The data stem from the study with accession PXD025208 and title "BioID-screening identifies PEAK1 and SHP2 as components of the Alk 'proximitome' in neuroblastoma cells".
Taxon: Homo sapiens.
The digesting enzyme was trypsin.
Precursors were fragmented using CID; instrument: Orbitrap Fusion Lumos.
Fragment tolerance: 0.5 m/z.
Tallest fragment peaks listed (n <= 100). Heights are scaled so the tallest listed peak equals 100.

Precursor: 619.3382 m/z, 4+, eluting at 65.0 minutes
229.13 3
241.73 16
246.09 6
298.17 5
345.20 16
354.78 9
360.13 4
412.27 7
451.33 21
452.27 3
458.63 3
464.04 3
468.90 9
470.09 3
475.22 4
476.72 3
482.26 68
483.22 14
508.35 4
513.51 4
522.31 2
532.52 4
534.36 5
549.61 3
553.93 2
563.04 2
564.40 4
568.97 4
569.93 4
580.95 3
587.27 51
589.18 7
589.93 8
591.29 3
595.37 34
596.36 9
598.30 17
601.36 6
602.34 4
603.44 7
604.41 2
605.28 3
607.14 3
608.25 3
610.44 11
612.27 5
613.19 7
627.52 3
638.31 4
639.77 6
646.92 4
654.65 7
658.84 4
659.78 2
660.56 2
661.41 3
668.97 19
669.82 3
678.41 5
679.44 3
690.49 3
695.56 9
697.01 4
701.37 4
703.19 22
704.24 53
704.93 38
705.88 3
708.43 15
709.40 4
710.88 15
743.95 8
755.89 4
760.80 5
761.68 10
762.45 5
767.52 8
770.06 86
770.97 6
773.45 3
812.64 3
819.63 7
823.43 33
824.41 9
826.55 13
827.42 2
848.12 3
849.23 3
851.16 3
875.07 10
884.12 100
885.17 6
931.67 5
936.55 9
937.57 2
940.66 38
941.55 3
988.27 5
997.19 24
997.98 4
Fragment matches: y2 +AR 246.09 | y3 +V 345.20 | y4 +H 482.26 | y4++ 241.73 | y5 +L 595.37 | y6 +L 708.43 | y6++ 354.78 | y7 +D 823.43 | y8 +L 936.55 | y8++ 468.90 | b12++ 668.97 | b13++ +A 704.24 | b14++ +M 770.06 | b15++ +L 826.55 | b16++ +D 884.12 | b17++ +L 940.66 | b18++ +L 997.19 | b19+++ +H 710.88 | b20+++ +V 743.95 | b21+++ +A 767.52 | b13-H2O++ 695.56 | b16-H2O++ 875.07 | y4 M+1 483.22 | y5 M+1 596.36 | y8 M+1 937.57
Shortlist:
1. ETRPRPSQPSSLAMLDLLHVAR, 0.99
Modifications: none
Elemental formula: C106H180N34O32S
Precursor mass error: +0.5 ppm
Explained intensity: 58%
Bond coverage: 10 of 21
Source protein: ALK tyrosine kinase receptor (ALK, Q9UM73)
Location: 1210-1231
Protein's organism: Homo sapiens
Neutral mass: 2473.324 Da
Order not shown by the fragments: E1-L12